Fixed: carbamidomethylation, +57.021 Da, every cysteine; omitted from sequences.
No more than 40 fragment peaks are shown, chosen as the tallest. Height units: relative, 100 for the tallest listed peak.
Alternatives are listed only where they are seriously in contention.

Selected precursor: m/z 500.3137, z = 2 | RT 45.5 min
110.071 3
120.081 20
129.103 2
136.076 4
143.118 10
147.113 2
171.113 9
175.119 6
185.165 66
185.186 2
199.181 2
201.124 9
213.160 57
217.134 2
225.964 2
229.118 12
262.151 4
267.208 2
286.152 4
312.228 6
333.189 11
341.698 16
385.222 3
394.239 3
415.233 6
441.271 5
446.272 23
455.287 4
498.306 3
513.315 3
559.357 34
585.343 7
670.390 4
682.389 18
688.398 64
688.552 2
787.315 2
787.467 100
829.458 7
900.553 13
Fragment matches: 175.12 y1 | 262.15 y2 | 333.19 y3 | 446.27 y4 | 559.36 y5 | 688.40 y6 | 787.47 y7 | 394.24 y7²⁺ | 900.55 y8 | 213.16 b2 | 312.23 b3 | 441.27 b4 | 670.39 y6-H2O | 185.17 a2 | 201.12 int. VE-CO | 229.12 int. VE | 455.29 int. LVEI
Putative peptide: VLVEILASR [99%]
PTMs: none
Error: +0.4 ppm
Bonds covered: 8 of 8
Neutral mass: 998.613 Da

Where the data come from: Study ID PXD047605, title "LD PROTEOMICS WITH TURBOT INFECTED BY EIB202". The material is from Scophthalmus maximus. Sample conditions: material: liver lipid droplets; time: 48 hours post-injection; treatment: PBS injection (control). The digestion used trypsin. Acquisition: HCD on Q Exactive HF.